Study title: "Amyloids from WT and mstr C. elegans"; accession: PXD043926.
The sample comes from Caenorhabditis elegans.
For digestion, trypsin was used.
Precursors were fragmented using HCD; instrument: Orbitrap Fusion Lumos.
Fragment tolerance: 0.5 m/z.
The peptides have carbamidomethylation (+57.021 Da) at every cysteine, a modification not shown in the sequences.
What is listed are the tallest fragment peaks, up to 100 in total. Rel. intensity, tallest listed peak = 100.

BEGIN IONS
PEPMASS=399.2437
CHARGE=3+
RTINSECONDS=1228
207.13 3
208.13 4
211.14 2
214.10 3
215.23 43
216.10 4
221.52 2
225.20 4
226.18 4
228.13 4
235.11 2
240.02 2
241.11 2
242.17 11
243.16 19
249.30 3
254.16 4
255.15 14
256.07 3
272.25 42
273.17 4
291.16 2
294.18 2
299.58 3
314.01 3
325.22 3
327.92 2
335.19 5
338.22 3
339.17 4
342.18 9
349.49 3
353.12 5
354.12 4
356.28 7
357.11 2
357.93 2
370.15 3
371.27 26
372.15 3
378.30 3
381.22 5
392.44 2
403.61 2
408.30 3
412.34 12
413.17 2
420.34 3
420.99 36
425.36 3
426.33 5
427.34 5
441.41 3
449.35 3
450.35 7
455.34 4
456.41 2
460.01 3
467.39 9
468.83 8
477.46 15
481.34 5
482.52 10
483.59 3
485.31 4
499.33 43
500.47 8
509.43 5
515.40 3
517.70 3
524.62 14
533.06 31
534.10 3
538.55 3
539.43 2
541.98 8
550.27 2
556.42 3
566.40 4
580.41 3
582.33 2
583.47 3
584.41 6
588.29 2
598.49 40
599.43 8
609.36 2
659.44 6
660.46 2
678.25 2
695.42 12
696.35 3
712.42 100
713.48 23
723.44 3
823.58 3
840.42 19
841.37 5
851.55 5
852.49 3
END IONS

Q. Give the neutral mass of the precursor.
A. The expression (m/z − 1.00728) × 3 evaluates to 1194.709 Da.

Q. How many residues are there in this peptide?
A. The peptide has 10 residues.

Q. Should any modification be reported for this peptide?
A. No modifications to list.

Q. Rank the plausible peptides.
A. IELKNVQVPR
Estimated confidence: 0.99

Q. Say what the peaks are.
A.
- a2, 215.23
- b2, 243.16
- y2-NH3, 255.15
- y2, 272.25
- b3, 356.28
- b3+i, 357.11
- y3, 371.27
- y3+i, 372.15
- y7^2, 420.99
- b4-NH3, 467.39
- y8^2, 477.46
- y4, 499.33
- y4+i, 500.47
- y9-H2O^2, 533.06
- y5, 598.49
- y5+i, 599.43
- y6-NH3, 695.42
- y6-NH3+i, 696.35
- y6, 712.42
- y6+i, 713.48
- y7, 840.42
- y7+i, 841.37

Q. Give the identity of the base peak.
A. m/z 712.42 corresponds to y6, i.e. the last 6 residues (NVQVPR), charge 1+.

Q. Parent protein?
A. Vitellogenin-2 (vit-2, P05690), residues 1278 to 1287.